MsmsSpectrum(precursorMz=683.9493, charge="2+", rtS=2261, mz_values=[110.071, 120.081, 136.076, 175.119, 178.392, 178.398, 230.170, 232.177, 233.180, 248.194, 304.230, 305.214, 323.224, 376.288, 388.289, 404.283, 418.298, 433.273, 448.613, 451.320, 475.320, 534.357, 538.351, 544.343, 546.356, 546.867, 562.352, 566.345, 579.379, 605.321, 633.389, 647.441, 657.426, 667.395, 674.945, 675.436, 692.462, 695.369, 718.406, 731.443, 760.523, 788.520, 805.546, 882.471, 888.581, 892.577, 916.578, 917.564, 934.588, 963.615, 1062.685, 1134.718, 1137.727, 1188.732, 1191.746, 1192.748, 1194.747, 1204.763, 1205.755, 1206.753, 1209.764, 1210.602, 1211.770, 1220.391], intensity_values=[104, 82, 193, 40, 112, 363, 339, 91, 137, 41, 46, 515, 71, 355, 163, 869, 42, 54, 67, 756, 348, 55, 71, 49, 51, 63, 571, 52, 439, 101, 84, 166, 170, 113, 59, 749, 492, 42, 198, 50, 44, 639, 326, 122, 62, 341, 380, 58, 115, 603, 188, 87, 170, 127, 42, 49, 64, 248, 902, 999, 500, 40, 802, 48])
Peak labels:
  305.21 intact tag
  376.29 a(1)
  404.28 b(1)
  451.32 y(1)
  475.32 b(2)
  534.36 a(3)
  544.34 b(3)-H2O
  562.35 b(3)
  579.38 y(2)
  647.44 a(4)
  657.43 b(4)-H2O
  674.95 p-H2O++
  675.44 b(4)
  692.46 y(3)
  760.52 a(5)
  788.52 b(5)
  805.55 y(4)
  888.58 a(6)
  892.58 y(5)
  916.58 b(6)
  963.62 y(6)
What it could be: {"(+304.21)-VASLLQK(+304.21)": 0.99}
Mods: a TMTpro tag on the N-terminus and a TMTpro tag on K7
Formula: C50[13C]14H113N11[15N]4O16
Calculated mass: 1365.8841 Da
Matched intensity: 52%
Bond coverage: 6 of 6
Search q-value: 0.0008
From protein: Pre-mRNA-splicing factor CEF1 (CEF1, Q03654)
Species: Saccharomyces cerevisiae
Precursor neutral mass: 1365.884 Da

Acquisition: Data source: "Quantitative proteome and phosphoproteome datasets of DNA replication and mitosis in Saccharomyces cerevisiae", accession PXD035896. Sample from Saccharomyces cerevisiae. The study profiles proteome and phosphoproteome changes during S-phase progression and mitotic arrest in budding yeast. Triplicate cultures were synchronized in G1 with alpha factor and released into fresh medium (harvested at 30 and 40 min, early and late S-phase) or into nocodazole (harvested at 90 min, mitotic arrest). Samples were multiplexed with TMT isobaric tags. Conditions of this sample: strain: W303; material: cells; genotype: wild type; medium: YEPD (yeast extract, peptone, glucose); method: TMT isobaric labelling. Protease used: trypsin. Ions fragmented via HCD.